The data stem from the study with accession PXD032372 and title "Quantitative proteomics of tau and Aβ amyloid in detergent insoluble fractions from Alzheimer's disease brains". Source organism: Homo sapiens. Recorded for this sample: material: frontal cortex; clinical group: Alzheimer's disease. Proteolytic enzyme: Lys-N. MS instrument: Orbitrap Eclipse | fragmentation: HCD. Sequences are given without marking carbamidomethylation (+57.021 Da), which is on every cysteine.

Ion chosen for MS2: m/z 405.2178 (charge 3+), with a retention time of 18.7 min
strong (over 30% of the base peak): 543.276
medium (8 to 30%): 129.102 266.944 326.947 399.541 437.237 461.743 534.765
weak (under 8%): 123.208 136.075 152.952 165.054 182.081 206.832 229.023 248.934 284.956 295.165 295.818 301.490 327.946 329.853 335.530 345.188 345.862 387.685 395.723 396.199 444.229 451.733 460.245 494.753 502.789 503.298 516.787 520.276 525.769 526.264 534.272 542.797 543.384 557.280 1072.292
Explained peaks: 182.081 (y1), 295.165 (y2), 437.237 (y6^2), 494.753 (y7^2), 543.276 (y8^2), 395.723 (b6^2), 460.245 (b7^2), 516.787 (b8^2), 534.272 (y8-18^2), 534.765 (y8-17^2), 451.733 (b7-17^2), 399.541 (parent-17^3), 136.075 (imm Y)
Plausible peptides:
  KPDRRHELY: 99%
Modified residues: none
Chemical formula: C53H84N18O15
Monoisotopic mass: 1212.6364 Da
Error: -3.9 ppm
Explained intensity: 58%
Backbone bonds with an ion: 6 of 8
Source protein: Secernin-1 (SCRN1, Q12765)
Species: Homo sapiens
Measured neutral mass: 1212.632 Da
Order not fixed by the main ion series: R4-H6